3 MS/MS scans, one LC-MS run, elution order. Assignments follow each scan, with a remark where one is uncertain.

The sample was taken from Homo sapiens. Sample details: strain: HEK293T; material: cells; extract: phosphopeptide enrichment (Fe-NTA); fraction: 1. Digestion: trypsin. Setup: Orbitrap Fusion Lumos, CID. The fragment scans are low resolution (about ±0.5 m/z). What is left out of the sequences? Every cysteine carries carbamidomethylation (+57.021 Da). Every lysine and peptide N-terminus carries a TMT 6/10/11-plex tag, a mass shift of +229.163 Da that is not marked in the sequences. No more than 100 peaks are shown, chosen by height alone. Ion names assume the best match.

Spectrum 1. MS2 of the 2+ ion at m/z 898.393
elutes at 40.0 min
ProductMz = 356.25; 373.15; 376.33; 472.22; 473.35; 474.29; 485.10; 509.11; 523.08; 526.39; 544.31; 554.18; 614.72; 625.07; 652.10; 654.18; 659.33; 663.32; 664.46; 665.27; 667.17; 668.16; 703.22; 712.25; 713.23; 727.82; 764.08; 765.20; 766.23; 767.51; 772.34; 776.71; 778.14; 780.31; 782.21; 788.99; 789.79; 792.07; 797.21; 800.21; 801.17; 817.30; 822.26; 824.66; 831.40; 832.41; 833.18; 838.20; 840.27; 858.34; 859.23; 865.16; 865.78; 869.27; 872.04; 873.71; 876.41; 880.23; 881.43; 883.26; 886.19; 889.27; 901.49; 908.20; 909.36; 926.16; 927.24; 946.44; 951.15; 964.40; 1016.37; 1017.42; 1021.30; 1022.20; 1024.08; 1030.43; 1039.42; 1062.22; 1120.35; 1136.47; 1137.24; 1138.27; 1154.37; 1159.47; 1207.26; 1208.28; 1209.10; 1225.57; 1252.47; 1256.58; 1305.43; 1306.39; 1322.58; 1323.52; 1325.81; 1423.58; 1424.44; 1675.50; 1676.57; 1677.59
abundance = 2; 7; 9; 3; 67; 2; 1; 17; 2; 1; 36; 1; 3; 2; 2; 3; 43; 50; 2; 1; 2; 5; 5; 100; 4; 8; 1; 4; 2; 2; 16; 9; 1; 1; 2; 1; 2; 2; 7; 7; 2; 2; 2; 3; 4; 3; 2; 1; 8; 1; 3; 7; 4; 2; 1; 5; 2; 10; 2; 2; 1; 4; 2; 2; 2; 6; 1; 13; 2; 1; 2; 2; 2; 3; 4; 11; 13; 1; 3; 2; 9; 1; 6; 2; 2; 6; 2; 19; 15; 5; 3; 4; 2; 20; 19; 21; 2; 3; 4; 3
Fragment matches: nothing assigned
Putative IDs: no confident match
Observed mass: 1794.771 Da

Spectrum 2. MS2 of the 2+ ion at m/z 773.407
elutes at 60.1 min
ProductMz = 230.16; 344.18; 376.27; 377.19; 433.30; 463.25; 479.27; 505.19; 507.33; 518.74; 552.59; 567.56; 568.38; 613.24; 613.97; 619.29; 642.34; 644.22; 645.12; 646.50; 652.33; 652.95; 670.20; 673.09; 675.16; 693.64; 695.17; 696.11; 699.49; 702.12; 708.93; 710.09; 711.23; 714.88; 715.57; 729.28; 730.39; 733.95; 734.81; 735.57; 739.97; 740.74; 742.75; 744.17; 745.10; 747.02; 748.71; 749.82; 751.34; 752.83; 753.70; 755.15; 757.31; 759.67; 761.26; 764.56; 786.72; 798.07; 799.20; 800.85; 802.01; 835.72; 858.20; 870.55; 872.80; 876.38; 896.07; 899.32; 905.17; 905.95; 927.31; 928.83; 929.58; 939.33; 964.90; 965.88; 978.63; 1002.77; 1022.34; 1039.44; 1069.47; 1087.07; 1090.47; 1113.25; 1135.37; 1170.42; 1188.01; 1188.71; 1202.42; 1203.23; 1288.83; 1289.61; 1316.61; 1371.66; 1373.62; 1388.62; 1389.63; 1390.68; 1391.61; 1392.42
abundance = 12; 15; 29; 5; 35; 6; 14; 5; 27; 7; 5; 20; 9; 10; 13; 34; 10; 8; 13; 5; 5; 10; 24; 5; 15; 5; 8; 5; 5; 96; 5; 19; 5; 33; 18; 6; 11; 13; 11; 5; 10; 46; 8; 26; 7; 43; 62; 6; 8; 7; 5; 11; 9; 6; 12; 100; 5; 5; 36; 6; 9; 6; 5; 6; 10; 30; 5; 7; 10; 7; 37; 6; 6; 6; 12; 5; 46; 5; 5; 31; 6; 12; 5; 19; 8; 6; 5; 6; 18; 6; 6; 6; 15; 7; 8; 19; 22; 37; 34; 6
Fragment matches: 344.18 = b1, 376.27 = y1, 377.19 = y1 isotope, 433.30 = y2, 479.27 = a2, 507.33 = b2, 619.29 = y3, 642.34 = a3, 652.33 = b3-H2O, 670.20 = b3, 729.28 = y4-H2O, 730.39 = y4-NH3, 747.02 = y4, 764.56 = precursor-H2O²⁺, 799.20 = b4, 876.38 = y5, 899.32 = a5, 927.31 = b5, 1022.34 = y6-NH3, 1039.44 = y6, 1113.25 = b6, 1170.42 = b7, 1202.42 = y7, 1203.23 = y7 isotope
Putative IDs:
* NYYEQWGK: 0.99
Calculated monoisotopic mass: 1544.8029 Da; Bond coverage: 7 of 7; Source protein: Heterogeneous nuclear ribonucleoproteins A2/B1 (HNRNPA2B1, P22626); Position in protein: 39-46; Organism: Homo sapiens; Observed mass: 1544.799 Da

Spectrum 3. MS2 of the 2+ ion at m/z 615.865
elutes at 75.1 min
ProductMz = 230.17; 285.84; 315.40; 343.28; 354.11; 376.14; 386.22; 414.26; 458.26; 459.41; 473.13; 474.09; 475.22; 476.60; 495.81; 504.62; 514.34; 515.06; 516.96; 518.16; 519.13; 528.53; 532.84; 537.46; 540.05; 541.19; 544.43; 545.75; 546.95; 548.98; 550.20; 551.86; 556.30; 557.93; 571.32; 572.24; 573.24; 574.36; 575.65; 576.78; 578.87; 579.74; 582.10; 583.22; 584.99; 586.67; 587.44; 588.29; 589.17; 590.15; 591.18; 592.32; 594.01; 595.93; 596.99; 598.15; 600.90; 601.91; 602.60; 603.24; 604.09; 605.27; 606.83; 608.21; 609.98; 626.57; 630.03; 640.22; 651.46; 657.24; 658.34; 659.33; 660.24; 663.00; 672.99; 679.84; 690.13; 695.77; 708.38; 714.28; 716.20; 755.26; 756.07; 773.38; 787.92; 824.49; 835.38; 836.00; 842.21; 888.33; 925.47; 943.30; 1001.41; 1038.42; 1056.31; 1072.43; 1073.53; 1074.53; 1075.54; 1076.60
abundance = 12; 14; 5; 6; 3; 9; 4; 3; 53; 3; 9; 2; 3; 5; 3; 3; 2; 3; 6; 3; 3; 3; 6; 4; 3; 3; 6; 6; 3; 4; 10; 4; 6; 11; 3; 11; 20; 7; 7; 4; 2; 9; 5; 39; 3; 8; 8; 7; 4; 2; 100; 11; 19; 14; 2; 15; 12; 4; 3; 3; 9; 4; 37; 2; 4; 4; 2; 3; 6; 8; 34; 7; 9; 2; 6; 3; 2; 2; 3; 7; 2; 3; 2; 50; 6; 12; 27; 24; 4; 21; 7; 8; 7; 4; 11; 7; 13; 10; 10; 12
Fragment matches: 343.28 = b1, 458.26 = b2, 459.41 = b2 isotope, 571.32 = b3, 573.24 = y5, 574.36 = y5 isotope, 606.83 = precursor-H2O²⁺, 658.34 = b4, 659.33 = b4 isotope, 660.24 = y6, 773.38 = y7, 824.49 = b6-H2O, 888.33 = y8, 925.47 = b7-H2O
Putative IDs:
* IDISPSTLR: 0.99
Calculated monoisotopic mass: 1229.7182 Da; Bond coverage: 4 of 8; Source protein: Bcl-2-associated transcription factor 1 (BCLAF1, Q9NYF8); Position in protein: 655-663; Organism: Homo sapiens; Observed mass: 1229.715 Da